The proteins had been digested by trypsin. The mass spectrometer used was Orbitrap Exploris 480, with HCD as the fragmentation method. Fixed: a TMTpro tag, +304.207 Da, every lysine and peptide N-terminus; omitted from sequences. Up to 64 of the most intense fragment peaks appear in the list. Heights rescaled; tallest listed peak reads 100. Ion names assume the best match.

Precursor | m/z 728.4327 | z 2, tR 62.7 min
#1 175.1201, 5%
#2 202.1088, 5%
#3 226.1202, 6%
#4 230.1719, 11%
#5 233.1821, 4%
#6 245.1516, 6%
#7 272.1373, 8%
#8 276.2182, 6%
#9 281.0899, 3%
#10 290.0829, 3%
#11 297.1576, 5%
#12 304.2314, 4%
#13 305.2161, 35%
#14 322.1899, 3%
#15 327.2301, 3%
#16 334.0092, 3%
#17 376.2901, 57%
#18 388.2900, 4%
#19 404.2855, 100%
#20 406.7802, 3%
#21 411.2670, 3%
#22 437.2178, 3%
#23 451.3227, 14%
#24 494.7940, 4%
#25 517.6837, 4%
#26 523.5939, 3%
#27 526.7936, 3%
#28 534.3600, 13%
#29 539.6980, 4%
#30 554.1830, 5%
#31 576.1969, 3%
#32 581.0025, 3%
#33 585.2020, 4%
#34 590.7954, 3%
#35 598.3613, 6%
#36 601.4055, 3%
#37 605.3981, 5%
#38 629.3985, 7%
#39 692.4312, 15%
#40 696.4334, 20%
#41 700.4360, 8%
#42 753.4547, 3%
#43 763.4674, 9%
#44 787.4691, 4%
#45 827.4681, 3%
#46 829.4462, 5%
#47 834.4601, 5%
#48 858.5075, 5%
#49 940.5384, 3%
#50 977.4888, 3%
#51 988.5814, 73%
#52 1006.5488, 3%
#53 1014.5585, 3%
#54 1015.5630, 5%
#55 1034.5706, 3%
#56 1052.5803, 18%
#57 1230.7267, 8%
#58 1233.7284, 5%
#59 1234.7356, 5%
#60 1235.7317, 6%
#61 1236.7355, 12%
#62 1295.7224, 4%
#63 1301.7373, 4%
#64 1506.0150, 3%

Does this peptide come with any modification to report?
Yes, it carries oxidation on M7.

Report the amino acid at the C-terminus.
Lysine (K).

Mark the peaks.
451.3227: y1 +K; 598.3613: y2 +M[Oxidation]; 827.4681: y5 +ASA; 1052.5803: y7 +PQ; 526.7936: y7^2; 404.2855: b1 +V; 629.3985: b3 +PQ; 700.4360: b4 +A; 787.4691: b5 +S; 858.5075: b6 +A; 534.3600: y2-64; 605.3981: y3-64; 692.4312: y4-64; 763.4674: y5-64; 988.5814: y7-64; 1034.5706: y7-18; 494.7940: y7-64^2; 376.2901: a1; 601.4055: a3; 696.4334: prec-64^2; 297.1576: internal-PQA; 305.2161: tag ion

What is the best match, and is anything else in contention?
VPQASAM[Oxidation]K
How sure: firm, 99%

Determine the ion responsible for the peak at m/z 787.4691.
m/z 787.4691 is identified as b5, representing the first 5 residues (VPQAS), charge 1+.